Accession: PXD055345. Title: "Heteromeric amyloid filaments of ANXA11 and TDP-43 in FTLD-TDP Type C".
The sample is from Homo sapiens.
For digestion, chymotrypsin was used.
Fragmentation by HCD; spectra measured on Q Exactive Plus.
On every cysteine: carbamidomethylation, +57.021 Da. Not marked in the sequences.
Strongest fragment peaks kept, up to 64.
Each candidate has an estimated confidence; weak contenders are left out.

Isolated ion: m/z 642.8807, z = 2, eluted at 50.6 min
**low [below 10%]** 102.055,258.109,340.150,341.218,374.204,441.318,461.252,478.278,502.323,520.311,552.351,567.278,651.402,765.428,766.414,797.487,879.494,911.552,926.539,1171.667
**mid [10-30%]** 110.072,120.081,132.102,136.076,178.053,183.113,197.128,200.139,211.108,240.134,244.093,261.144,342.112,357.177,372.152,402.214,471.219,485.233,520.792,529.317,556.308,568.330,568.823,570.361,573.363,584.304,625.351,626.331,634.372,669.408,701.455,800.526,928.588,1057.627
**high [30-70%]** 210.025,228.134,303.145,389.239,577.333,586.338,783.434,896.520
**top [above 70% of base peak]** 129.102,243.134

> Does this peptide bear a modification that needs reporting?
No, none.

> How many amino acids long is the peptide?
Its length is 11 residues.

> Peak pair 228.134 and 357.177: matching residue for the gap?
gap=129.043; residue=glutamate (E); residue mass=129.043

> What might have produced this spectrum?
LNEQVKAIKEL
Confidence: 99%
Alternative assignments: none close

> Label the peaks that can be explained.
* 243.134 = y2-H2O+
* 228.134 = b2+
* 389.239 = y3+
* 896.520 = b8+
* 586.338 = y10++
* 577.333 = b10++
* 783.434 = b7+
* 357.177 = b3+
* 701.455 = y6+
* 1057.627 = y9+
* 211.108 = b2-NH3+
* 485.233 = b4+
* 800.526 = y7+
* 584.304 = b5+
* 568.823 = b10-NH3++
* 132.102 = y1+
* 568.330 = b10-H2O++
* 372.152 = internal-NEQ
* 634.372 = prec-NH3++
* 200.139 = a2+
* 244.093 = internal-NE
* 261.144 = y2+
* 529.317 = y9++
* 471.219 = internal-NEQV
* 556.308 = a5+
* 928.588 = y8+
* 573.363 = y5+
* 441.318 = internal-KAIK
* 258.109 = internal-EQ
* 102.055 = Imm-E
* 879.494 = b8-NH3+
* 340.150 = b3-NH3+
* 911.552 = y8-NH3+
* 765.428 = b7-H2O+
* 567.278 = b5-NH3+
* 520.311 = y9-H2O++
* 502.323 = y4+
* 1171.667 = y10+
* 766.414 = b7-NH3+

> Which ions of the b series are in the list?
b2, b3, b4, b5, b7, b8 and b10.

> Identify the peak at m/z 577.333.
You are looking at b10++ at m/z 577.333, which corresponds to the first 10 residues (LNEQVKAIKE), charge 2+.

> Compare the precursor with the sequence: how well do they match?
The computed m/z is 642.8797; the error is therefore +1.5 ppm.